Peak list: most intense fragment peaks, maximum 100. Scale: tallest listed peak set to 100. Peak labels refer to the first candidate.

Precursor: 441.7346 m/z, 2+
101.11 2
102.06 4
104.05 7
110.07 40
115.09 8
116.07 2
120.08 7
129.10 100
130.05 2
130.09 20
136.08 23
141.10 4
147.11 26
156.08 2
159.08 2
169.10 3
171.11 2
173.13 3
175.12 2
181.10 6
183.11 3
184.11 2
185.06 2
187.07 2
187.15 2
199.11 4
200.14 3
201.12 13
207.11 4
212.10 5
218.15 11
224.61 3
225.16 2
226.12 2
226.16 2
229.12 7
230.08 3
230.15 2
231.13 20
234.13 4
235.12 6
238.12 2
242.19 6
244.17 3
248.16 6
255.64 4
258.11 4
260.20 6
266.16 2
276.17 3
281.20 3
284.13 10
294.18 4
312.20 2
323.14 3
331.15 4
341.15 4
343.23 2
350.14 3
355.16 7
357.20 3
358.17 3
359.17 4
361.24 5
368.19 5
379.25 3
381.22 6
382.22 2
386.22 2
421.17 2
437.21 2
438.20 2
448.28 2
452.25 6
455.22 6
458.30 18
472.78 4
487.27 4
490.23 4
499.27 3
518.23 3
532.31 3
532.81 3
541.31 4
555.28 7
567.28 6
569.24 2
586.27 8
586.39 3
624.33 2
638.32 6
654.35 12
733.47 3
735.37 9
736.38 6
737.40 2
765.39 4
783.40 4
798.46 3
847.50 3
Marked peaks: 147.11 [y1], 248.16 [y2], 555.28 [y5], 654.35 [y6], 783.40 [y7], 229.12 [b2], 129.10 [y1-H2O], 130.09 [y1-NH3], 230.15 [y2-H2O], 765.39 [y7-H2O], 201.12 [a2], 101.11 [imm(K)], 102.06 [imm(E)], 136.08 [imm(Y)]
Candidate: VEVGSYTK
Confidence: 98%
Other contenders: -
Modifications: none; Matched intensity: 37%; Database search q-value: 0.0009; Protein match: 3-methyl-2-oxobutanoate hydroxymethyltransferase (ECM31, P38122); Position in protein: 138-145; Neutral mass: 881.455 Da; Stretches of unproven order: G4-Y6
Probable second peptide in the scan: DNKPMPADAYAK (3+, m/z 440.88): 218.15 [y2], 230.08 [b2], 381.22 [y3], 452.25 [y4], 567.28 [y5], 586.27 [b5], 638.32 [y6]

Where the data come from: Sample origin: Saccharomyces cerevisiae. Proteins were proteolysed with trypsin. Fragmentation | HCD.